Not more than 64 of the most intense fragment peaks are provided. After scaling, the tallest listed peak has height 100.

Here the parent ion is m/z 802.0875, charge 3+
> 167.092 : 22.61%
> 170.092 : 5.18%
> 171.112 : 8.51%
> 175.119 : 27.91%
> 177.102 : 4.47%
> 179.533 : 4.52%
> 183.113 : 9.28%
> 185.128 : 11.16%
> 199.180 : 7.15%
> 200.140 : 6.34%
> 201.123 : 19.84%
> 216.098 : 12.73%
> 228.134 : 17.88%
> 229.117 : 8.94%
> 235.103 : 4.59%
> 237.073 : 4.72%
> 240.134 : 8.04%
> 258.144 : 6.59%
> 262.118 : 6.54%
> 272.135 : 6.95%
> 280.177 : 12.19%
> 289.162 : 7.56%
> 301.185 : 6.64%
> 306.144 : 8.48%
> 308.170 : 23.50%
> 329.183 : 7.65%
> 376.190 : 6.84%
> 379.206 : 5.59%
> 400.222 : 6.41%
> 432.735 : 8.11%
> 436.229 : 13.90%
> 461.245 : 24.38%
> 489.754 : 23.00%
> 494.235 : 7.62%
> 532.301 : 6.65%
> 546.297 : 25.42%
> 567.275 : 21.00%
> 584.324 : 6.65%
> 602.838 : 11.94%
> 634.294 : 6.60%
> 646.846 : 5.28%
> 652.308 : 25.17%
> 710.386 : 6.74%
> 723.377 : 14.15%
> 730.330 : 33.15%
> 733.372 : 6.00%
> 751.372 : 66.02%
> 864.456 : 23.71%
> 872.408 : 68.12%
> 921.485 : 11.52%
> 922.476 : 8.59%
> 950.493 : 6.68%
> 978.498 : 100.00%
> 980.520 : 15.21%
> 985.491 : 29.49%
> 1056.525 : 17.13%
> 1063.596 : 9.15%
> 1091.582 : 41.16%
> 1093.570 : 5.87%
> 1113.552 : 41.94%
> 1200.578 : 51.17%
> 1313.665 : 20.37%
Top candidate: H[+57.0215]LADTGVLGGIISGAIAAYMFNR
Certainty: 35%
Also possible: [+57.0215]-HLADTGVLGGIISGAIAAYMFNR - 35%; something unlisted - 30%
Peak labels, taking the likeliest candidate:
a1 167.092
int(LG) 171.112
y1 175.119
int(IS-H2O) 183.113
int(LA) 185.128
int(IS) 201.123
int(SGA) 216.098
int(LGG) 228.134
int(TGV-H2O) 240.134
int(TGV) 258.144
int(FN) 262.118
y2-NH3 272.135
a2 280.177
y2 289.162
int(AAY) 306.144
b2 308.170
int(ISGA) 329.183
b7^2 376.190
b3 379.206
b8^2 432.735
y3 436.229
b9^2 461.245
b10^2 489.754
b4 494.235
b11^2 546.297
y4 567.275
b12^2 602.838
b6-H2O 634.294
b6 652.308
b15^2 710.386
a7 723.377
y5 730.330
b7 751.372
b8 864.456
y7 872.408
b9 921.485
b10 978.498
y8 985.491
y9 1056.525
b11 1091.582
y10 1113.552
y11 1200.578
y12 1313.665

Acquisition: organism=Escherichia coli. The protease here was trypsin. Which instrument and fragmentation? Q Exactive and HCD.